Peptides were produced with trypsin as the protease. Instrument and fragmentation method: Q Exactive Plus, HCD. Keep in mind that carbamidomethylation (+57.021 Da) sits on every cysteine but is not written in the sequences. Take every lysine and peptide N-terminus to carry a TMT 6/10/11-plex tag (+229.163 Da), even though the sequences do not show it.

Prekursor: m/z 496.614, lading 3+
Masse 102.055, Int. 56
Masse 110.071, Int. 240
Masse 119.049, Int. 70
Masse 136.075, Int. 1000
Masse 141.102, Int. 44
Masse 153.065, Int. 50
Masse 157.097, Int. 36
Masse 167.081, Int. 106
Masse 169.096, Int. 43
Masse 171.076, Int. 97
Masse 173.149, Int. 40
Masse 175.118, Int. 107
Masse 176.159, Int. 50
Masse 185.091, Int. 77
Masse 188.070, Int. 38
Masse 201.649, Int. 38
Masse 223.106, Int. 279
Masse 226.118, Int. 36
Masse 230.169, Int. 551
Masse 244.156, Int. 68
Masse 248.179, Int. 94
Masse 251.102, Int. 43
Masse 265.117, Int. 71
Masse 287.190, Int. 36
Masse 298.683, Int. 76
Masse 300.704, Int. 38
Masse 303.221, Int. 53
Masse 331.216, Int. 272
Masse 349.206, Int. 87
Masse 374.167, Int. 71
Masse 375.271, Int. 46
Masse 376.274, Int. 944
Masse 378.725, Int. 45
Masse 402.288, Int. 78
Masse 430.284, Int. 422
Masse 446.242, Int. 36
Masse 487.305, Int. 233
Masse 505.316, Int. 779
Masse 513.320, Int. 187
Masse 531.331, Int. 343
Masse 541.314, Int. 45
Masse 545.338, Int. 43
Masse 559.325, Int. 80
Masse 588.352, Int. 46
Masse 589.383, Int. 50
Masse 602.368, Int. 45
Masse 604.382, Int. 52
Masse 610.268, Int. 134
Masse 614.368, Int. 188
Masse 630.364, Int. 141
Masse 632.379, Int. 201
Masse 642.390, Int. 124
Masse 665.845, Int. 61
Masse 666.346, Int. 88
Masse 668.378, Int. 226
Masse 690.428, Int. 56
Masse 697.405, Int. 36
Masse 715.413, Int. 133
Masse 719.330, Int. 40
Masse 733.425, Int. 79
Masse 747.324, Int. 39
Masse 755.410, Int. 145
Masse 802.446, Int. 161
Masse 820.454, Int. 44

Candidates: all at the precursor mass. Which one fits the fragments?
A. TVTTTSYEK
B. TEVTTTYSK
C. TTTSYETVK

TVTTTSYEK, candidate A.

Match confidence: very strong
Peak labels: 102.06 imm E | 136.08 imm Y | 223.11 internal SY-CO | 230.17 tag ion | 244.16 y2-H2O²⁺ | 251.10 internal SY | 303.22 a1 | 331.22 b1 | 376.27 y1 | 402.29 a2 | 430.28 b2 | 487.31 y2-H2O | 505.32 y2 | 513.32 b3-H2O | 531.33 b3 | 604.38 a4 | 614.37 b4-H2O | 632.38 b4 | 668.38 y3 | 715.41 b5-H2O | 733.43 b5 | 755.41 y4 | 802.45 b6-H2O | 820.45 b6